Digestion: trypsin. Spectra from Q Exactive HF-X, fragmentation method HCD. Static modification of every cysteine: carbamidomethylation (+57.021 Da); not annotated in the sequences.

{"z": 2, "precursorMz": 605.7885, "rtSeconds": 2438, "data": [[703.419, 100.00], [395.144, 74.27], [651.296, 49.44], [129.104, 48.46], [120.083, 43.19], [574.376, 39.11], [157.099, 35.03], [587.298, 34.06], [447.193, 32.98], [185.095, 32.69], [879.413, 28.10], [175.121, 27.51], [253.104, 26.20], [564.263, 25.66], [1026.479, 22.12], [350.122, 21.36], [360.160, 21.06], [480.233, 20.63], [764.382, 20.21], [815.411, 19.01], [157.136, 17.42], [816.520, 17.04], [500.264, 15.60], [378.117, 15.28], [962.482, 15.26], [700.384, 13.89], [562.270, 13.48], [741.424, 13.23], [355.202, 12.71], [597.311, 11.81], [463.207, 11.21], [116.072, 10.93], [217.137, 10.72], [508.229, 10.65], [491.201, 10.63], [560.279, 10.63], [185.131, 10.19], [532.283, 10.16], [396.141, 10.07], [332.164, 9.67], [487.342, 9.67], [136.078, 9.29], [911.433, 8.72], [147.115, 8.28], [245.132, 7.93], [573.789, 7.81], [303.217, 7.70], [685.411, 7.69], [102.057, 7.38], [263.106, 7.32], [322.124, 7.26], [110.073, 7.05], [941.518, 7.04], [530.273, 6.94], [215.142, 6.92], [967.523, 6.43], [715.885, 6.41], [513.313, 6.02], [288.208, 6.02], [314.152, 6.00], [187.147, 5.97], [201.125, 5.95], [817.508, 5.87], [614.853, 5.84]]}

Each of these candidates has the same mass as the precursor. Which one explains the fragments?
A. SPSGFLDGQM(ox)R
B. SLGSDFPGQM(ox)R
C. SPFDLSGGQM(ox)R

C
How many b and y ions match? 4 for A, 3 for B and 11 for C.

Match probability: 0.99
Interpreted peaks:
* 651.296 = y6
* 120.083 = Imm-F
* 157.099 = a2
* 587.298 = y6-CH4SO
* 447.193 = b4
* 185.095 = b2
* 879.413 = y8
* 175.121 = y1
* 564.263 = y5
* 1026.479 = y9
* 360.160 = PFD internal
* 764.382 = y7
* 815.411 = y8-CH4SO
* 500.264 = y5-CH4SO
* 962.482 = y9-CH4SO
* 700.384 = y7-CH4SO
* 562.270 = y10 2+
* 560.279 = b5
* 532.283 = a5
* 332.164 = b3
* 573.789 = precursor-CH4SO 2+
* 530.273 = y10-CH4SO 2+
* 314.152 = b3-H2O